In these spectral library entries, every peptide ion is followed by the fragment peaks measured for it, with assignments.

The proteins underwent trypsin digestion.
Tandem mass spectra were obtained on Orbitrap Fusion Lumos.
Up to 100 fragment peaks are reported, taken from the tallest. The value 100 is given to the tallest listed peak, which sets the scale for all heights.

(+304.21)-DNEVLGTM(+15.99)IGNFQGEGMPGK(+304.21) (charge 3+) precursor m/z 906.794
146.704: 5
200.587: 5
200.825: 4
203.236: 4
223.920: 4
226.814: 33
226.830: 31
266.270: 5
288.101: 5
303.200: 9 y3++
305.214: 6 tag ion
319.138: 4 int(GNF)
328.129: 4
369.660: 5
420.240: 6 b1
451.318: 13 y1
499.766: 5
508.340: 11 y2
534.285: 6 b2
581.790: 10
604.395: 5
605.392: 100 y3
663.325: 16 b3
736.432: 6 y4
745.436: 8
762.394: 42 b4
793.456: 17 y5
806.899: 8
874.966: 9
875.478: 39 b5
929.432: 6
932.504: 14 b6
933.495: 5
979.520: 11 y7
1033.542: 5 b7
1279.618: 5
1483.297: 5
1653.808: 6
2342.944: 5
2574.402: 6
2654.520: 6
How sure: very high, 99%

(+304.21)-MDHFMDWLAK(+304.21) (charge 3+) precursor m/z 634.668
110.071: 16 H immonium
120.081: 19 F immonium
159.091: 8 W immonium
226.817: 11
226.833: 2
230.169: 1
232.176: 2
233.180: 3
251.121: 2 int(FM-CO)
272.175: 2
274.118: 1 int(DW-CO)
279.115: 1 int(FM)
285.134: 1 int(HF)
302.113: 2 int(DW)
305.214: 4 tag ion
330.676: 29
344.172: 3
344.673: 81 b3++
388.287: 3
394.141: 4 int(FMD)
395.203: 2
404.210: 11
409.203: 2 b4-H2O++
418.207: 40 b4++
436.254: 4 b1
451.319: 32 y1
453.280: 3
483.727: 9 b5++
521.355: 4
522.356: 71 y2
532.237: 6 b6-H2O++
540.740: 4
541.241: 100 b6++
551.281: 57 b2
569.752: 5
612.287: 5
620.283: 13
660.344: 8 a3
688.339: 41 b3
807.410: 3 a4
821.519: 11 y4
835.409: 6 b4
871.432: 1
903.322: 1
920.340: 2
921.338: 4
925.350: 1
936.545: 8 y5
966.452: 2 b5
1067.583: 4 y6
1081.475: 9 b6
How sure: very high, 99%